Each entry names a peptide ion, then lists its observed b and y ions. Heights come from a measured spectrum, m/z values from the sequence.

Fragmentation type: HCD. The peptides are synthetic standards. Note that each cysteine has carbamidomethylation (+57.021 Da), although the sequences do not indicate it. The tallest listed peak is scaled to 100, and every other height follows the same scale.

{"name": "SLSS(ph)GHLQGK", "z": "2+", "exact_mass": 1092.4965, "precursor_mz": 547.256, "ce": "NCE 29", "MZ": [147.113,201.123,204.134,288.155,291.672,320.182,332.193,403.681,445.277,447.197,503.740,582.336,639.357,762.318,806.356,890.377,893.388,947.398], "height": [12,100,52,10,2,3,32,7,30,30,16,12,26,11,16,18,49,3], "label": ["y1","b2","y2","b3","y5^2+","y6^2+","y3","y7^2+","y4","y8^2+","y9^2+","y5","y6","b7","y7","b8","y8","b9"]}

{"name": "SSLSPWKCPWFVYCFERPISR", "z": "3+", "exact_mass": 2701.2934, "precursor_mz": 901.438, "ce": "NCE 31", "MZ": [175.071,175.119,288.155,314.698,375.187,472.288,614.301,628.389,663.835,737.369,830.409,878.935,946.445,958.950,1022.998,1116.037,1164.564,1208.080], "height": [12,29,19,11,13,15,8,11,5,7,9,100,11,99,59,25,87,20], "label": ["b2","y1","b3","y5^2+","b4","y4","y9^2+","y5","y10^2+","y11^2+","y12^2+","y13^2+","b8","y14^2+","y15^2+","y16^2+","y17^2+","y18^2+"]}

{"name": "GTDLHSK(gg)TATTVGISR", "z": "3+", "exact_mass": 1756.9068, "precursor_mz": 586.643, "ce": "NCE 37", "MZ": [159.076,175.119,262.151,274.103,375.235,432.257,524.246,531.325,611.278,632.373,686.371,733.420,804.457,853.416,905.505,954.464,1147.643,1234.675], "height": [15,18,13,10,7,100,12,59,7,55,7,45,19,5,13,5,4,4], "label": ["b2","y1","y2","b3","y3","y4","b5","y5","b6","y6","y12^2+","y7","y8","b7","y9","b8","y10","y11"]}

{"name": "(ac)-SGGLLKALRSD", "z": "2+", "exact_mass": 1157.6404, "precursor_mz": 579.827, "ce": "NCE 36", "MZ": [187.071,221.077,244.093,345.201,357.177,377.178,401.743,458.285,469.793,470.261,486.795,490.262,513.309,515.306,561.299,669.393,689.394,782.477,802.478,915.562,972.584,1029.605], "height": [6,3,100,10,50,9,12,5,9,4,7,17,3,17,76,4,82,1,54,6,4,4], "label": ["b2","y2","b3","y6^2+","b4","y3","y7^2+","y8^2+","b9^2+","b5","y9^2+","y4","b10^2+","y10^2+","y5","b7","y6","b8","y7","y8","y9","y10"]}